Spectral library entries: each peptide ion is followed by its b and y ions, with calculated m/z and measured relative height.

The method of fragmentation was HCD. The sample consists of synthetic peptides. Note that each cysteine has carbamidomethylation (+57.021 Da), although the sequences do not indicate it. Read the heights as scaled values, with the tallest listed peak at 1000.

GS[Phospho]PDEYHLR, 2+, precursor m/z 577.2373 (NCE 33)
175.12(260) [y1], 225.03(30) [b2],
288.20(280) [y2], 425.26(390) [y3],
465.23(570) [y7^2], 588.33(540) [y4],
717.37(520) [y5], 832.39(1000) [y6],
929.45(120) [y7]

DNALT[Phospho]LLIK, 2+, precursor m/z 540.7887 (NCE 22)
147.11(530) [y1], 230.08(1000) [b2],
260.20(390) [y2], 301.11(630) [b3],
373.28(150) [y3], 414.20(120) [b4],
426.25(130) [y7^2], 486.36(130) [y4],
667.38(730) [y5], 708.30(50) [b6],
780.46(660) [y6], 821.38(110) [b7],
851.50(950) [y7], 934.46(60) [b8]

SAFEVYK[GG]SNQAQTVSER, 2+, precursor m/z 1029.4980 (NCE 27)
175.12(60) [y1], 304.16(50) [y2],
306.14(130) [b3], 391.19(420) [y3],
435.19(380) [b4], 490.26(130) [y4],
534.26(260) [b5], 591.31(230) [y5],
681.34(90) [y11^2], 697.32(110) [b6],
719.37(200) [y6], 762.87(260) [y12^2],
790.41(270) [y7], 812.41(180) [y13^2],
876.93(70) [y14^2], 918.46(140) [y8],
939.46(220) [b7], 950.46(110) [y15^2],
1026.49(50) [b8], 1032.51(310) [y9],
1119.54(1000) [y10], 1140.53(30) [b9],
1268.59(50) [b10], 1339.63(50) [b11],
1361.68(510) [y11], 1467.69(50) [b12],
1524.74(470) [y12], 1568.73(10) [b13],
1623.81(120) [y13], 1667.80(60) [b14],
1752.85(20) [y14]

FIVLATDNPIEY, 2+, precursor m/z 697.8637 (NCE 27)
182.08(1000) [y1], 261.16(582) [b2],
311.12(343) [y2], 360.23(418) [b3],
473.31(164) [b4], 521.26(269) [y4],
544.35(284) [b5], 635.30(30) [y5],
645.40(90) [b6], 760.42(119) [b7],
851.38(60) [y7], 874.47(761) [b8],
922.42(45) [y8], 1084.60(149) [b10],
1213.65(90) [b11]

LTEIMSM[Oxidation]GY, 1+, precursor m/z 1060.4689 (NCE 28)
182.08(30) [y1], 215.14(220) [b2],
344.18(1000) [b3], 386.14(610) [y3],
457.27(660) [b4], 473.17(820) [y4],
588.31(290) [b5], 604.21(840) [y5],
675.34(220) [b6], 717.29(300) [y6],
822.37(130) [b7], 846.34(50) [y7],
879.40(150) [b8]

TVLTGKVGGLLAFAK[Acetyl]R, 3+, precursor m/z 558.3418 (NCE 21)
201.12(220) [b2], 282.17(30) [y4^2],
314.21(30) [b3], 317.69(30) [y5^2],
345.22(10) [y2], 374.23(30) [y6^2],
415.26(20) [b4], 416.26(50) [y3],
463.79(20) [b10^2], 520.33(60) [b11^2],
555.85(50) [b12^2], 563.33(120) [y4],
629.38(10) [b13^2], 629.89(90) [y12^2],
634.37(130) [y5], 680.41(220) [y13^2],
736.95(1000) [y14^2], 747.45(20) [y6],
926.57(60) [b10], 974.58(10) [y9],
1039.65(20) [b11], 1110.69(20) [b12]